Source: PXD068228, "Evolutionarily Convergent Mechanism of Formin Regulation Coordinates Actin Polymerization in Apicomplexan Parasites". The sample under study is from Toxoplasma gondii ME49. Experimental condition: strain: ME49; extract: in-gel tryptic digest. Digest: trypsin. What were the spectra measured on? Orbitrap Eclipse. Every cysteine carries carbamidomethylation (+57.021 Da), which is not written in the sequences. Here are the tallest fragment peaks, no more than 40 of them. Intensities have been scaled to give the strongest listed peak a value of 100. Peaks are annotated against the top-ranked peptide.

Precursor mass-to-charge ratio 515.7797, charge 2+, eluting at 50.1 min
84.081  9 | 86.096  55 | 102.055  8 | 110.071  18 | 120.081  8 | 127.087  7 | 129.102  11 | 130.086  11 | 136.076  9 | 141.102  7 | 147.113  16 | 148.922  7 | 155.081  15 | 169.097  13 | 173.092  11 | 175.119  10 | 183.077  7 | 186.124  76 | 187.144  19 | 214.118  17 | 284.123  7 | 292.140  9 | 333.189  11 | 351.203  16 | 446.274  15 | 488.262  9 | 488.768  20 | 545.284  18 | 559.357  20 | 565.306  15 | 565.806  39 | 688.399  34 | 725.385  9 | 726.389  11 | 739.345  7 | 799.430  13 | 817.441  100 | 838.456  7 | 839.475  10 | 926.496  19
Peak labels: 175.119 = y1 +R | 333.189 = y3 +SA | 446.274 = y4 +L | 559.357 = y5 +I | 688.399 = y6 +E | 817.441 = y7 +E | 214.118 = b2 +NV | 799.430 = y7-H2O | 186.124 = a2 | 86.096 = L/I immonium | 102.055 = E immonium
Leading candidate: NVEEILSAR 0.99
Chemical formula: C43H75N13O16
Calculated mass: 1029.5455 Da
Bond coverage: 6 of 8
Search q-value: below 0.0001
Species: Toxoplasma gondii